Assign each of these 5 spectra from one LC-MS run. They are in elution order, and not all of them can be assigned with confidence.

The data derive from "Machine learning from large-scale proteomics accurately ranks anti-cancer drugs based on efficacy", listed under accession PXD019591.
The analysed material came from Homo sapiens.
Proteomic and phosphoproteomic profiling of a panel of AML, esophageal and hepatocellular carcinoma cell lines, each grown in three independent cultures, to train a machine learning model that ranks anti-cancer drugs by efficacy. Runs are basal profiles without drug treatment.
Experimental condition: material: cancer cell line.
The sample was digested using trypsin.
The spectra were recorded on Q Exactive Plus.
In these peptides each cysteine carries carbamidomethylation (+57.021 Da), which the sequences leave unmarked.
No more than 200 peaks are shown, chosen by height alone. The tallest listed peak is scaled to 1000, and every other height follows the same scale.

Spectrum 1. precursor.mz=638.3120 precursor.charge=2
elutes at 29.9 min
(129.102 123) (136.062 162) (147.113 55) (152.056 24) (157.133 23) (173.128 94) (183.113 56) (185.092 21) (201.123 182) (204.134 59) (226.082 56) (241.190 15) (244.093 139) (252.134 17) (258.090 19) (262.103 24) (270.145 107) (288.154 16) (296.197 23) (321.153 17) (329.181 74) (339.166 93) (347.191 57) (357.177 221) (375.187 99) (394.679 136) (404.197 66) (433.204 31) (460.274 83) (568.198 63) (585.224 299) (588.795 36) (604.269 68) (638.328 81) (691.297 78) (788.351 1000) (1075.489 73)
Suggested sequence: ISSSLPSGNNN[Deamidated]GK 0.90; or ISSSLPSGNN[Deamidated]NGK 0.10
Peak assignments for the leading candidate: 129.102: y1-H2O, 147.113: y1, 173.128: a2, 183.113: b2-H2O, 185.092: int PS, 201.123: b2, 204.134: y2, 244.093: int SSS-H2O, 262.103: int SSS, 270.145: b3-H2O, 288.154: b3, 347.191: a4, 357.177: b4-H2O, 375.187: b4, 394.679: y8^2, 433.204: y4, 585.224: int PSGNNN[Deamidated], 604.269: y6, 691.297: y7, 788.351: y8, 1075.489: y11

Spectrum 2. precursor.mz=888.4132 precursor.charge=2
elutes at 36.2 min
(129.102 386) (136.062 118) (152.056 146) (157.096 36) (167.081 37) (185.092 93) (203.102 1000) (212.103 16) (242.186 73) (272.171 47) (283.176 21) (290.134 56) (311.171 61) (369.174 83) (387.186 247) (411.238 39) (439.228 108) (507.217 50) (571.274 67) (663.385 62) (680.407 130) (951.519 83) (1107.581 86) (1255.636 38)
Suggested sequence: LKPGGVGAPSSSS[Phospho]PSPSPS 0.60; or LKPGGVGAPSSS[Phospho]SPSPSPS 0.25; or another sequence or form 0.15
Peak assignments for the leading candidate: 129.102: int GV-CO, 157.096: int GV, 185.092: y2-H2O, 203.102: y2, 212.103: int PGG, 242.186: b2, 283.176: int KPG, 290.134: y3, 311.171: int PGGV, 369.174: y4-H2O, 387.186: y4, 439.228: int PGGVGA, 571.274: y6, 663.385: b8-NH3, 680.407: b8, 951.519: b11, 1107.581: b13-H3PO4

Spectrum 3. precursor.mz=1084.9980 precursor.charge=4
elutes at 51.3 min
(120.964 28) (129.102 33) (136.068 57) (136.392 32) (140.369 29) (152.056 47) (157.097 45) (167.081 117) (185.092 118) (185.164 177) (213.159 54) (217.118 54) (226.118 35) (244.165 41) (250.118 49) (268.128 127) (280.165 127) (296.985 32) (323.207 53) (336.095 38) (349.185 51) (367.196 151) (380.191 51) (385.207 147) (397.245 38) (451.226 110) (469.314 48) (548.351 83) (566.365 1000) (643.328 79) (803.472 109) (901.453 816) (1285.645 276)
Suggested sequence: VLPSISLS[Phospho]PGPQPPKS[Phospho]PGPHSEEEDEAEPSTVPGT[Phospho]PPPKK 0.25; or VLPSIS[Phospho]LS[Phospho]PGPQPPKSPGPHSEEEDEAEPSTVPGT[Phospho]PPPKK 0.10; or VLPSIS[Phospho]LSPGPQPPKS[Phospho]PGPHSEEEDEAEPSTVPGT[Phospho]PPPKK 0.05; or VLPSISLS[Phospho]PGPQPPKSPGPHS[Phospho]EEEDEAEPSTVPGT[Phospho]PPPKK 0.05; or another sequence or form 0.55
Peak assignments for the leading candidate: 129.102: y1-H2O, 157.097: int PS-CO, 167.081: int PS-H2O, 185.092: int PS, 185.164: a2, 213.159: b2, 226.118: int PQ, 323.207: int PPK, 336.095: int PGT[Phospho], 380.191: int PGPQ, 385.207: int PSIS, 397.245: b4, 451.226: y8^2, 469.314: y4, 566.365: y5, 643.328: y12^2, 803.472: y8-H3PO4, 901.453: y8, 1285.645: y12

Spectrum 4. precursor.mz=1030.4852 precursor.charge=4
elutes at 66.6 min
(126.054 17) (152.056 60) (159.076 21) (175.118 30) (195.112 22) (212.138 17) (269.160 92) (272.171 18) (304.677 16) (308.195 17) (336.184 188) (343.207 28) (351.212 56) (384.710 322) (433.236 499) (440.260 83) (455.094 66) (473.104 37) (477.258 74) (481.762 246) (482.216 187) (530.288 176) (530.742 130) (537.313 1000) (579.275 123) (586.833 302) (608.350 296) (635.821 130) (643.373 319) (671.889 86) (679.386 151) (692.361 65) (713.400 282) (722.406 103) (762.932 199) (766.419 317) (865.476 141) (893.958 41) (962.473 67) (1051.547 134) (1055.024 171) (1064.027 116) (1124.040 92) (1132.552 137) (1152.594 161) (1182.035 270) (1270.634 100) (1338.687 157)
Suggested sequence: GS[Phospho]PPRPPPPPPLLGTVSS[Phospho]PSSS[Phospho]PTHLWTGEVSAAPPPAR 0.50; or GS[Phospho]PPRPPPPPPLLGTVSS[Phospho]PS[Phospho]SSPTHLWTGEVSAAPPPAR 0.15; or GS[Phospho]PPRPPPPPPLLGTVSS[Phospho]PSS[Phospho]SPTHLWTGEVSAAPPPAR 0.10; or GS[Phospho]PPRPPPPPPLLGTVS[Phospho]SPSSS[Phospho]PTHLWTGEVSAAPPPAR 0.10; or another sequence or form 0.15
Peak assignments for the leading candidate: 159.076: int GT, 175.118: y1, 195.112: int PP, 269.160: y5^2, 304.677: y6^2, 308.195: int PPL, 336.184: b7-H3PO4^2, 343.207: y3, 351.212: int PPR, 384.710: b8-H3PO4^2, 433.236: b9-H3PO4^2, 440.260: y4, 477.258: b5-H3PO4, 481.762: b10-H3PO4^2, 482.216: b9^2, 530.288: b11-H3PO4^2, 530.742: b10^2, 537.313: y5, 579.275: b11^2, 586.833: b12-H3PO4^2, 608.350: y6, 635.821: b12^2, 643.373: b13-H3PO4^2, 671.889: b14-H3PO4^2, 679.386: y7, 692.361: b13^2, 722.406: b15-H3PO4^2, 766.419: y8, 865.476: y9, 893.958: y17^2, 1051.547: y11, 1064.027: y21-H3PO4^2, 1152.594: y12, 1270.634: b12, 1338.687: y13

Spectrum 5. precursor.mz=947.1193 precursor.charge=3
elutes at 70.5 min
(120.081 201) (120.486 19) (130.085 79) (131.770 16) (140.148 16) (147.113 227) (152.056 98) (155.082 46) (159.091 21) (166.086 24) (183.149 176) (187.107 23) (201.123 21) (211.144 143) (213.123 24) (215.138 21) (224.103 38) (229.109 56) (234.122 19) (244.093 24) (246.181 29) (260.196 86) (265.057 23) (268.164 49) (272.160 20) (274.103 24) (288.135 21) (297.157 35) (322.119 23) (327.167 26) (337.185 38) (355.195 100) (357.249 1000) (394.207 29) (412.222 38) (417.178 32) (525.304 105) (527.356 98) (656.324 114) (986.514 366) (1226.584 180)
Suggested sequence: SGLPGLSSVDINNFGDS[Phospho]INESEGIPLK 0.30; or SGLPGLSS[Phospho]VDINNFGDSINESEGIPLK 0.30; or SGLPGLS[Phospho]SVDINNFGDSINESEGIPLK 0.25; or another sequence or form 0.15
Peak assignments for the leading candidate: 120.081: immonium F, 130.085: y1-NH3, 147.113: y1, 155.082: int PG, 183.149: int LP-CO, 187.107: int SV, 201.123: int LS, 211.144: int LP, 244.093: int NE, 260.196: y2, 268.164: int GLP, 274.103: int SEG, 337.185: b4-H2O, 355.195: b4, 357.249: y3, 394.207: b5-H2O, 412.222: b5, 525.304: b6, 527.356: y5, 986.514: y9